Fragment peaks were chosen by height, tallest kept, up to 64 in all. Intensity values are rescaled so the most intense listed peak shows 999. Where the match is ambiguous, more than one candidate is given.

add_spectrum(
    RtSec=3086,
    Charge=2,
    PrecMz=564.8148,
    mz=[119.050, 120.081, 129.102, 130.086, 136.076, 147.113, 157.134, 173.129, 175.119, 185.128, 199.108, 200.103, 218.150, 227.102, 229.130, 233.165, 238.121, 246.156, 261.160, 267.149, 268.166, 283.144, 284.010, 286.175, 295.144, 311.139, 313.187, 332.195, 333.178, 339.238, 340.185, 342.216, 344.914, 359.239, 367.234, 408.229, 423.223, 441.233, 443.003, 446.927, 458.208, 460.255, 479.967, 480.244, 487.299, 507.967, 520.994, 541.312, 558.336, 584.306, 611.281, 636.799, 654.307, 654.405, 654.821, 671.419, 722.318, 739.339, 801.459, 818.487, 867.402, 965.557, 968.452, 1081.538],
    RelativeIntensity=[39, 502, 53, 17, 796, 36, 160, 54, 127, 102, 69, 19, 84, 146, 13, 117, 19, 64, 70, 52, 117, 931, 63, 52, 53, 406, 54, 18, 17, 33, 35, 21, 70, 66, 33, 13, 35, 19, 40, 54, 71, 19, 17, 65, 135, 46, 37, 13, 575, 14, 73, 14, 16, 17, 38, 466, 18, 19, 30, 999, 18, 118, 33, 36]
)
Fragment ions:
y7+ 818.487
a2+ 283.144
imm(Y) 136.076
y5+ 558.336
imm(F) 120.081
y6+ 671.419
b2+ 311.139
int(LA-CO) 157.134
y4+ 487.299
y1+ 175.119
y8+ 965.557
int(FL-CO) 233.165
int(LA) 185.128
b3+ 458.208
int(FL) 261.160
y3+ 359.239
y2+ 246.156
int(LAQ) 313.187
int(FF) 295.144
int(FF-CO) 267.149
y7-NH3+ 801.459
y3-NH3+ 342.216
int(FLAQ) 460.255
int(AQ) 200.103
int(FLA) 332.195
int(FFL) 408.229
y5-NH3+ 541.312
y2-NH3+ 229.130
Candidate: YFFLAQLAR (very high)
Calculated mass: 1127.6128 Da
Organism: Homo sapiens

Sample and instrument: The sample derives from Homo sapiens. Cleavage enzyme: trypsin. Fragmentation by HCD.